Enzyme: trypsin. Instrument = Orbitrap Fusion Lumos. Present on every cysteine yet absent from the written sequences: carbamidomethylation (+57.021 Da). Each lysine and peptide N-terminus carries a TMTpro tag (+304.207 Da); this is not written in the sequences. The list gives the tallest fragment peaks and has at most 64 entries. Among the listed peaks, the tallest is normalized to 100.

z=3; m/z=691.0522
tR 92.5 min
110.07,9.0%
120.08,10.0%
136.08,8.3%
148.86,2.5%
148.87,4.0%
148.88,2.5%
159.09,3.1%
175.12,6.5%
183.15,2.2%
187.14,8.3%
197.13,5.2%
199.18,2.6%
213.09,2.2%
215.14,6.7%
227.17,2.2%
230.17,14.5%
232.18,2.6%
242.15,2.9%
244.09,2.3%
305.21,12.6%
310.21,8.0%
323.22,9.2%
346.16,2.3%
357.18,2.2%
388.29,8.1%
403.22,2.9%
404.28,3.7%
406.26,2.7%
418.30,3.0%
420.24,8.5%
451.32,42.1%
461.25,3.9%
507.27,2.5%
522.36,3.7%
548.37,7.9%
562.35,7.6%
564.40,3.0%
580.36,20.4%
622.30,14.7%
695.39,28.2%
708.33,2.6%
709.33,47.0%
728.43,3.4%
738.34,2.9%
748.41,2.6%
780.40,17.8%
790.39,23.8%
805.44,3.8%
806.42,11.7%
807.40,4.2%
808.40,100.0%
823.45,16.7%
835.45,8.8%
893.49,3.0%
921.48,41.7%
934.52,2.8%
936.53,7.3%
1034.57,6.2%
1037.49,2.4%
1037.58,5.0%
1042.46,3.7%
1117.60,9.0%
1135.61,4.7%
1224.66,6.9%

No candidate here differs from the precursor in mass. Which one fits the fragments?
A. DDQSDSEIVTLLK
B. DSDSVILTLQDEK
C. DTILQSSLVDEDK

(B)
Matched fragment ions of the b and y series: 3 for A, 14 for B and 3 for C.

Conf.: 99%
Assigned peaks:
451.32	y1
580.36	y2
695.39	y3
823.45	y4
936.53	y5
1037.58	y6
420.24	b1
507.27	b2
622.30	b3
709.33	b4
808.40	b5
921.48	b6
1034.57	b7
1135.61	b8
562.35	y2-H2O
805.44	y4-H2O
806.42	y4-NH3
403.22	y4-H2O++
790.39	b5-H2O
1117.60	b8-H2O
780.40	a5
893.49	a6
187.14	int. LT-CO
197.13	int. LT-H2O
199.18	int. IL-CO
215.14	int. LT
227.17	int. IL
242.15	int. LQ
244.09	int. QD
357.18	int. LQD
305.21	tag ion